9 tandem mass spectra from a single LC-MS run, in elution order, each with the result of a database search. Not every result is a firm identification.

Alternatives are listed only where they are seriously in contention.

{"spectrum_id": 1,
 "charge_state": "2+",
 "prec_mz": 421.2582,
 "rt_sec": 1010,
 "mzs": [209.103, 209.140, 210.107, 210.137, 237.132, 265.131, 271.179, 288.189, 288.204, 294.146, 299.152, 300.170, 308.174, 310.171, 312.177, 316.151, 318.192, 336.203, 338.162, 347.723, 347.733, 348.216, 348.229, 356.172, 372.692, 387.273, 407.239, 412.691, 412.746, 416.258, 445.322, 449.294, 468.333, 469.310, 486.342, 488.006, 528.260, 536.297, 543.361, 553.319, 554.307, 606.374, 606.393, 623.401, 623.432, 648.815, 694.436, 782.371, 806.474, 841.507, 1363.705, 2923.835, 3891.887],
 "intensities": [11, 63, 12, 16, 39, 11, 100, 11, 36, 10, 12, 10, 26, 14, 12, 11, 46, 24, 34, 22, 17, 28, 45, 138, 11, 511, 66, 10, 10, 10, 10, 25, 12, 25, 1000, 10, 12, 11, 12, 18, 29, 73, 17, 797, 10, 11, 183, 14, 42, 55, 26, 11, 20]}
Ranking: {"FAHVVIR": "65%", "FAHVVLR": "35%"}
Leucine and isoleucine cannot be told apart here.
Assignments for the first candidate: y2 = 288.204, y3 = 387.273, y4 = 486.342, y5 = 623.401, y6 = 694.436, y6^2 = 347.723, b3 = 356.172, b5 = 554.307, y2-NH3 = 271.179, y4-H2O = 468.333, y4-NH3 = 469.310, y5-NH3 = 606.374, b3-H2O = 338.162, b5-H2O = 536.297, prec-NH3^2 = 412.746, prec = 841.507, AH internal = 209.103, AHV internal = 308.174, HVV internal = 336.203, AHVV internal = 407.239

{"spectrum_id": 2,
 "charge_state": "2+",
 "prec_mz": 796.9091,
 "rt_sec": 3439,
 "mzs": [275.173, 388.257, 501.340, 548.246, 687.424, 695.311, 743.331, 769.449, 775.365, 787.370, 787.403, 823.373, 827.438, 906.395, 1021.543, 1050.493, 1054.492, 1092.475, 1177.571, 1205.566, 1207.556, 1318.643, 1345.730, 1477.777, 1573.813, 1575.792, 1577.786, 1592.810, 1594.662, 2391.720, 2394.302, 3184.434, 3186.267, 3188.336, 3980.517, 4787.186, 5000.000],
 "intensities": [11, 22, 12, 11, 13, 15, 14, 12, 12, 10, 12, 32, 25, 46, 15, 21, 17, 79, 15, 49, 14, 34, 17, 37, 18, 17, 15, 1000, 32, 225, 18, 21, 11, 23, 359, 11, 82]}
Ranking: {"DRLDNEYWLLQK": "90%"}
Explained intensity: 56%
Order not shown by the fragments: R2-E6, Q11-K12
Assignments: y2 = 275.173, y3 = 388.257, y4 = 501.340, y5 = 687.424, y11 = 1477.777, b6 = 743.331, b7 = 906.395, b8 = 1092.475, b9 = 1205.566, b10 = 1318.643, a9 = 1177.571, prec = 1592.810

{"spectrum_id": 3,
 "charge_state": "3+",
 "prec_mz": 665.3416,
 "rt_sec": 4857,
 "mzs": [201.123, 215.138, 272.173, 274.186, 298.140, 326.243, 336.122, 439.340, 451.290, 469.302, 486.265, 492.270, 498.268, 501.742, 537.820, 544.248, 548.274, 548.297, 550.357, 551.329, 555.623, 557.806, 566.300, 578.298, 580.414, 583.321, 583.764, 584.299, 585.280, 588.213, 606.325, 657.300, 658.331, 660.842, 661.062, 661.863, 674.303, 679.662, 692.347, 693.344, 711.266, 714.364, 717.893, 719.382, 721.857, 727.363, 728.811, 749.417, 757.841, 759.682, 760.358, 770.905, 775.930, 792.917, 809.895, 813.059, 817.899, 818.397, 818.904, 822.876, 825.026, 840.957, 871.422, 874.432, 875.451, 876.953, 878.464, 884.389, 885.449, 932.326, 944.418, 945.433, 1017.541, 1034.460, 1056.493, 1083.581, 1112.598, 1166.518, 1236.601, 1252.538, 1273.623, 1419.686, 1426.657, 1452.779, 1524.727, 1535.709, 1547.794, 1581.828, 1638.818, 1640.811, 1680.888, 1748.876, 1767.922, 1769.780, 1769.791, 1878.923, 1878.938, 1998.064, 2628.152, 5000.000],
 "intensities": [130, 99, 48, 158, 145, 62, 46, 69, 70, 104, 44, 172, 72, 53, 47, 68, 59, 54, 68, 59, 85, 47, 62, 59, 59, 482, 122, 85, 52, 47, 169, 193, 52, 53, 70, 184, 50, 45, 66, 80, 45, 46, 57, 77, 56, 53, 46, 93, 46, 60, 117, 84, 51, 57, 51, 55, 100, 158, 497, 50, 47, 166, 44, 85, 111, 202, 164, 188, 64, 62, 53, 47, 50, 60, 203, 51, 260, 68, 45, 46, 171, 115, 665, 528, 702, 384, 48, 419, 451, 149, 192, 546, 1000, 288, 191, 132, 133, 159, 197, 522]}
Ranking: {"ELILVLFDESHDPPDVR": "90%"}
Explained intensity: 18%
Order not shown by the fragments: E1-I3, D8-D12, P14-D15, V16-R17
Assignments: y2 = 274.186, y4 = 486.265, y5 = 583.321, y10 = 1166.518, y10^2 = 583.764, y11^2 = 657.300, y12 = 1426.657, y14 = 1638.818, b4 = 469.302, y5-NH3 = 566.300, y9-NH3 = 1034.460, b4-H2O = 451.290, b5-H2O = 550.357, a2 = 215.138

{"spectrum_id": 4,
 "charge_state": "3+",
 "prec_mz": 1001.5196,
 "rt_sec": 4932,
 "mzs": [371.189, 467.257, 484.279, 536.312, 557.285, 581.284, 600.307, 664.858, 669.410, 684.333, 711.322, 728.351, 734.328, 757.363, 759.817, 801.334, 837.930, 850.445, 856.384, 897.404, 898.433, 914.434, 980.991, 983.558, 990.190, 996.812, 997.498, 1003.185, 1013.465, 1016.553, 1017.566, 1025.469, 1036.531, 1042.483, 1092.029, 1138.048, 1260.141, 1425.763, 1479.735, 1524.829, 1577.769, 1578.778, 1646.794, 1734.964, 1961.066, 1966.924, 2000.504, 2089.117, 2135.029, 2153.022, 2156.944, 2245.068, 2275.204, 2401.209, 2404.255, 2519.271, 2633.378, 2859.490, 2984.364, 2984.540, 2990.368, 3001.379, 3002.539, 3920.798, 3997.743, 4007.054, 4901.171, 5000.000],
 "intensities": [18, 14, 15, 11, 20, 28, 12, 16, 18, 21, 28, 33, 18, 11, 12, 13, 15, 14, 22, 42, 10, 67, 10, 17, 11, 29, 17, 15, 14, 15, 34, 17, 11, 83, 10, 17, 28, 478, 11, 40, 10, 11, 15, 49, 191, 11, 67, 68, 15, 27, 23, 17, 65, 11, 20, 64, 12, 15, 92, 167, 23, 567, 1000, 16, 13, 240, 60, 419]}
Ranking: {"QELIDEWQPEPLVPPVDPNHPALNVR": "90%"}
Explained intensity: 53%
Order not shown by the fragments: Q1-L3, P9-E10, P11-L12, P15-D17, P18-H20, P21-R26
Assignments: y6 = 669.410, y9 = 1017.566, y12^2 = 664.858, y13 = 1425.763, y14 = 1524.829, y16 = 1734.964, y18 = 1961.066, y19 = 2089.117, y20 = 2275.204, y21 = 2404.255, y22 = 2519.271, y22^2 = 1260.141, b3 = 371.189, b4 = 484.279, b6 = 728.351, b7 = 914.434, b8 = 1042.483, b13 = 1577.769, b4-NH3 = 467.257, b5-H2O = 581.284, b6-NH3 = 711.322, b7-NH3 = 897.404, b8-NH3 = 1025.469, prec = 3002.539, PEPLV internal = 536.312, b13 13C = 1578.778

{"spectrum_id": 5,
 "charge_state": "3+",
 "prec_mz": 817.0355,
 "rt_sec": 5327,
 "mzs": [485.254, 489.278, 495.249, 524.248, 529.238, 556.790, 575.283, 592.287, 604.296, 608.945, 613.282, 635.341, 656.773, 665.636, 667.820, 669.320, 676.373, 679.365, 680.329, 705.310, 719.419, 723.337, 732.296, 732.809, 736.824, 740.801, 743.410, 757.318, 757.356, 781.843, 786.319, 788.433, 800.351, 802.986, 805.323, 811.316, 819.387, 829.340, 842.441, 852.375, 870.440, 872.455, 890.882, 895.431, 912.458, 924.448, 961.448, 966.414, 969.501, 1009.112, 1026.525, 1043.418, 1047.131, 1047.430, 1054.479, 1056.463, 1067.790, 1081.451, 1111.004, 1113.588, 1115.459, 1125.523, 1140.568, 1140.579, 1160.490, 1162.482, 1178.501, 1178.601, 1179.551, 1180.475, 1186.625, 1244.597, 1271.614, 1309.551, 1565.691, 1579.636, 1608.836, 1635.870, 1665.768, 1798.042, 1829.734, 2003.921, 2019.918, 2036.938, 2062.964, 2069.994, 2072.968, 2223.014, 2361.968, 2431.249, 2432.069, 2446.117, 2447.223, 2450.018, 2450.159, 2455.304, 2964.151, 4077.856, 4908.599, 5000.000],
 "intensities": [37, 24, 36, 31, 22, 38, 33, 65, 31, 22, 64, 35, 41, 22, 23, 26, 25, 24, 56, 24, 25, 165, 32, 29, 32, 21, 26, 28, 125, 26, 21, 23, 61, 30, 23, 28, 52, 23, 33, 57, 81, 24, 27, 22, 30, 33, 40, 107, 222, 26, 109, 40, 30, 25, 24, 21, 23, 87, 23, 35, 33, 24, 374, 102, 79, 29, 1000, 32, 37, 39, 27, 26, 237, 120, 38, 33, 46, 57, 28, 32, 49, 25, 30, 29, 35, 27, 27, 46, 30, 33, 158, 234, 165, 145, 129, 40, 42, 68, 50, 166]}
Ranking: {"LDFIDH[+15.9949]IVGNMPDNEMENTTK": "99%"}
Explained intensity: 47%
Order not shown by the fragments: L1-D2, F3-I4, E17-K21
Assignments: y5 = 592.287, y6 = 723.337, y7 = 852.375, y8 = 966.414, y9 = 1081.451, y10 = 1178.501, y11 = 1309.551, y13^2 = 740.801, y19^2 = 1111.004, b4 = 489.278, b5 = 604.296, b6 = 757.356, b7 = 870.440, b8 = 969.501, b8^2 = 485.254, b9 = 1026.525, b10 = 1140.568, b11 = 1271.614, y6-H2O = 705.310, y10-H2O = 1160.490, y13-NH3^2 = 732.296, a7 = 842.441, FIDH[+15.9949] internal = 529.238

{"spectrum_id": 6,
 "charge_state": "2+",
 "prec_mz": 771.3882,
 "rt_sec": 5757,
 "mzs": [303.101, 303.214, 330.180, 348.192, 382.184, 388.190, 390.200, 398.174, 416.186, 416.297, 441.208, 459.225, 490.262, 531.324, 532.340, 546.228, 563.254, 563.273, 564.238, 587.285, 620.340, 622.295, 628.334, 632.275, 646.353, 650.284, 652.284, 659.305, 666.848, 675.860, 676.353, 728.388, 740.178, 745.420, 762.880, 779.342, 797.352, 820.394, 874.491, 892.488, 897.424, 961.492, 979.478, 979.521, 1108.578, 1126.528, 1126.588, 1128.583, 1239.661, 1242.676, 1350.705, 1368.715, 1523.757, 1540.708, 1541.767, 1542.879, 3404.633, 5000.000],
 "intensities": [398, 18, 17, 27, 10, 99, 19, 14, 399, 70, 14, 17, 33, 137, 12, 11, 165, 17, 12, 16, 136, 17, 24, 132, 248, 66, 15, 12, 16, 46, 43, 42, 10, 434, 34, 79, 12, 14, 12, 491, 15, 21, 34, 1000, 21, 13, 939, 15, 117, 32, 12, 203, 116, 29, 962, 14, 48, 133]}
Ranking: {"[+42.0106]-MELFSFVDDIKR": "99%"}
Explained intensity: 91%
Order not shown by the fragments: K11-R12
Assignments: y2 = 303.214, y3 = 416.297, y4 = 531.324, y5 = 646.353, y6 = 745.420, y7 = 892.488, y8 = 979.521, y8^2 = 490.262, y9 = 1126.588, y10 = 1239.661, y10^2 = 620.340, y11 = 1368.715, b2 = 303.101, b3 = 416.186, b4 = 563.254, b5 = 650.284, b6 = 797.352, y5-H2O = 628.334, y6-NH3 = 728.388, y9-H2O = 1108.578, y11-H2O = 1350.705, y11-H2O^2 = 675.860, y11-NH3^2 = 676.353, b3-H2O = 398.174, b5-H2O = 632.275, b6-H2O = 779.342, a3 = 388.190, prec-NH3^2 = 762.880, prec = 1541.767, LFS-H2O internal = 330.180, LFS internal = 348.192, ELF internal = 390.200

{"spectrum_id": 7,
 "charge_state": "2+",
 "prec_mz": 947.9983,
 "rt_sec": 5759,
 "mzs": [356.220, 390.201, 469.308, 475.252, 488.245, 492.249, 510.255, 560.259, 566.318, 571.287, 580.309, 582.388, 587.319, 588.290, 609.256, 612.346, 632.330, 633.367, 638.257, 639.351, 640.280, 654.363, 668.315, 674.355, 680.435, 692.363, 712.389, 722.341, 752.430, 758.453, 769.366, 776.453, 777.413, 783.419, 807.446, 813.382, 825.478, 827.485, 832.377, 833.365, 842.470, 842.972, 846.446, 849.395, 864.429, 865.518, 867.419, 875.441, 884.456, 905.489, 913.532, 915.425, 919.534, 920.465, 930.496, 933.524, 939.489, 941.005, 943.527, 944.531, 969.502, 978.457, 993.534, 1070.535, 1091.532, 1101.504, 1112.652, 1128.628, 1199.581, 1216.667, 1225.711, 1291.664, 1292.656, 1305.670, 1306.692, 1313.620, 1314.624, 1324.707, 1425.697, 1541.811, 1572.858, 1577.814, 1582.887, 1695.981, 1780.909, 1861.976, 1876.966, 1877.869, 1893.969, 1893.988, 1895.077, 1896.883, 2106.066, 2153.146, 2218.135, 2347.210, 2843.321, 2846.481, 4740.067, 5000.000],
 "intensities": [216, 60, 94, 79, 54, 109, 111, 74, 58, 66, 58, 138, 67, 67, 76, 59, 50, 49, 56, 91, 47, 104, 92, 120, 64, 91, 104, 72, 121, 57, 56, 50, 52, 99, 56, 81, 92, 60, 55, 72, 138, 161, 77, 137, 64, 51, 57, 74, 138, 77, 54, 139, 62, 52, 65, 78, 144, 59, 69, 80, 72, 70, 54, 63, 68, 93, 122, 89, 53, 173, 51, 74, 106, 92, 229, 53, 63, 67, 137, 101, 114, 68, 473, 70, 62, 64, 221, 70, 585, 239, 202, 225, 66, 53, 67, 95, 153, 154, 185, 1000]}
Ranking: {"LIEILNEWNLFAYEK": "90%"}
Explained intensity: 13%
Order not shown by the fragments: L1-E3, N9-F11, A12-K15
Assignments: y4 = 510.255, y7 = 884.456, y8 = 1070.535, y9 = 1199.581, y10 = 1313.620, b3 = 356.220, b4 = 469.308, b5 = 582.388, b7 = 825.478, y4-H2O = 492.249, y7-NH3 = 867.419, b8-H2O = 993.534, prec-NH3^2 = 939.489, y10 13C = 1314.624

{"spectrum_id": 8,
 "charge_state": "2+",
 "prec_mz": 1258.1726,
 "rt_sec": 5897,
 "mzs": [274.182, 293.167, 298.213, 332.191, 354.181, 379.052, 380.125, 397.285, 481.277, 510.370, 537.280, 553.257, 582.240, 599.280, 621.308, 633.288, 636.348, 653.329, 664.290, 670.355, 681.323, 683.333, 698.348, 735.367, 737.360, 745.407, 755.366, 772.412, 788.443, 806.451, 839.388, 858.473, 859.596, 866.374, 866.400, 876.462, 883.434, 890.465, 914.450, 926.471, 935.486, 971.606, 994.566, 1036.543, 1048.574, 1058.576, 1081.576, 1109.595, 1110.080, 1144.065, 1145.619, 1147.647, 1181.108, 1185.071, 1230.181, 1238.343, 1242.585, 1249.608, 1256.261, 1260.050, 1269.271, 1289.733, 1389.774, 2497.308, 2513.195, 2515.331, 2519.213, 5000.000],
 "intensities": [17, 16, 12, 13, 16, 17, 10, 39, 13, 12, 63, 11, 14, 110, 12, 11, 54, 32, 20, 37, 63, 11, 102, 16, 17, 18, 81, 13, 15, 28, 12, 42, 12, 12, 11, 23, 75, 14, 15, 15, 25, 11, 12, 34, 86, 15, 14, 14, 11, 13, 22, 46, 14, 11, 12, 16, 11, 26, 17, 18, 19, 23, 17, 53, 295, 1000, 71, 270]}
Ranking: {"LIAVIGDEDTVTGFLLGGIGEINAK": "90%"}
Explained intensity: 7%
Order not shown by the fragments: L1-A3, G6-D9, T10-V11, T12-L16, G17-I22, N23-K25
Assignments: y3 = 332.191, y9 = 858.473, y14 = 1389.774, y22^2 = 1109.595, b3 = 298.213, b4 = 397.285, b5 = 510.370, b9 = 926.471, y13-NH3^2 = 636.348

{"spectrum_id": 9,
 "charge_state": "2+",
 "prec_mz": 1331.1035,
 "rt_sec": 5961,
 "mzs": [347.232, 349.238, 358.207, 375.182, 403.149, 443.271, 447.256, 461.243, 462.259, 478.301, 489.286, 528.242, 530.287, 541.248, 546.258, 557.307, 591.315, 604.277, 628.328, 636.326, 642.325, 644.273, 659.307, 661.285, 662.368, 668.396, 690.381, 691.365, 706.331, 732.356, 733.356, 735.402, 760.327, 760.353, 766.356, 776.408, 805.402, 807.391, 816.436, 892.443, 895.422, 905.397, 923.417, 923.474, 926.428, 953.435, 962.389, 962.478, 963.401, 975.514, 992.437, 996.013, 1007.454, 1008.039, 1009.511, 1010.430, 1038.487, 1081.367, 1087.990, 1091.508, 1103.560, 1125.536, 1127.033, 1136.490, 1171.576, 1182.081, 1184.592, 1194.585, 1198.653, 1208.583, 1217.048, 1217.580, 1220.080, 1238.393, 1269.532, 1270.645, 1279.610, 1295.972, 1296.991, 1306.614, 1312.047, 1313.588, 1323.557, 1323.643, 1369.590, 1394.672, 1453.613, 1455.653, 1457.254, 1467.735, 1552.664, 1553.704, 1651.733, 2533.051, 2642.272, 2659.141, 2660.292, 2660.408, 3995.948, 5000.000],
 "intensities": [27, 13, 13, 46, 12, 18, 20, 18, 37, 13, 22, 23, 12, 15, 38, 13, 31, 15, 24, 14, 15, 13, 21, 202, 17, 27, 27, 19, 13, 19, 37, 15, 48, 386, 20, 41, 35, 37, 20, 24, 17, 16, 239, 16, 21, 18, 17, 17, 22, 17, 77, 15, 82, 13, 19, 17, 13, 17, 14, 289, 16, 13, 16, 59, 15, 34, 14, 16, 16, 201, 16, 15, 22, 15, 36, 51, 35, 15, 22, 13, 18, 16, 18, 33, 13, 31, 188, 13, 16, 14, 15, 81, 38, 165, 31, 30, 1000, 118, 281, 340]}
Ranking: {"[-17.0265]-QTYLGDVYSVVWMEDSDVEDLSK": "99%"}
Explained intensity: 37%
Order not shown by the fragments: Q1-G5, D17-E19, L21-K23
Assignments: y3 = 347.232, y4 = 462.259, y7 = 805.402, y8 = 892.443, y9 = 1007.454, y10 = 1136.490, y12 = 1453.613, y13 = 1552.664, y14 = 1651.733, b5 = 546.258, b6 = 661.285, b7 = 760.353, b8 = 923.417, b9 = 1010.430, b11 = 1208.583, b12 = 1394.672, b5-H2O = 528.242, b8-H2O = 905.397, b9-H2O = 992.437, b10-H2O = 1091.508, a7 = 732.356, a8 = 895.422

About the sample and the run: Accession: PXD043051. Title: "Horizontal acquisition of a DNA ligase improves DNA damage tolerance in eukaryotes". The specimen is from Adineta vaga. Experimental condition: material: whole animal soluble protein extract. The protein sample was treated with trypsin for digestion. Spectrometer: timsTOF Pro.